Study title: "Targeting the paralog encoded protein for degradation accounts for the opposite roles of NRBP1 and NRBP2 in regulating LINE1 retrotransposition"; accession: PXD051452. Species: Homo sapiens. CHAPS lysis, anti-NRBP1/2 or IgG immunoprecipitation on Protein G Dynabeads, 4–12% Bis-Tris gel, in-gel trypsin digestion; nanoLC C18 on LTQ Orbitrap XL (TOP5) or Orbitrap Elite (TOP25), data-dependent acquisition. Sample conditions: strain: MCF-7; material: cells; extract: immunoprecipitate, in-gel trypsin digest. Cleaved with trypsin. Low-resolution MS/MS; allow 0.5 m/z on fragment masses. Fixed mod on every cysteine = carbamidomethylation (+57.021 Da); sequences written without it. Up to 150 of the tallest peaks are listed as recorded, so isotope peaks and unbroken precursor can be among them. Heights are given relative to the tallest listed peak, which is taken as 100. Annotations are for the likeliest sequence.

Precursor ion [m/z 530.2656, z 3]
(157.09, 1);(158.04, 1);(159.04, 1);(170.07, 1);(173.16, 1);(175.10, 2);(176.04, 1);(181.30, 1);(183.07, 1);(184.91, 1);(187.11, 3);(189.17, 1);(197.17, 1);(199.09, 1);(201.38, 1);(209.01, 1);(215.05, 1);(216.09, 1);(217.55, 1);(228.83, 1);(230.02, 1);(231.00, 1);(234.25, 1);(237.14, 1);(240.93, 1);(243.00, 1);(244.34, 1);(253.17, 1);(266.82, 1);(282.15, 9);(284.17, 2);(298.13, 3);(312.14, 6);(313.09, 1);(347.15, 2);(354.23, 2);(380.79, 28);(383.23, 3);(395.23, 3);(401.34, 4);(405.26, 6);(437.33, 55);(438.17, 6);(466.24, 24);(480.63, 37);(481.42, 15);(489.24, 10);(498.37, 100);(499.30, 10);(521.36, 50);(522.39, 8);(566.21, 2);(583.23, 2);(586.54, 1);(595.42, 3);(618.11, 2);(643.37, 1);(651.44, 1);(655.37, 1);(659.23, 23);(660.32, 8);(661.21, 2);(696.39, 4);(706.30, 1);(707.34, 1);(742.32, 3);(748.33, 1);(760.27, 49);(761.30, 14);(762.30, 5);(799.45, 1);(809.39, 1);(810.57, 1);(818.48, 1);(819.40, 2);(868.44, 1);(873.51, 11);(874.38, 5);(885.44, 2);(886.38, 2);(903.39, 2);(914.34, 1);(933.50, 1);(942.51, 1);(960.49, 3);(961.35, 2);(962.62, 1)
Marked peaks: none
Top candidate: no reliable match
Measured neutral mass: 1587.775 Da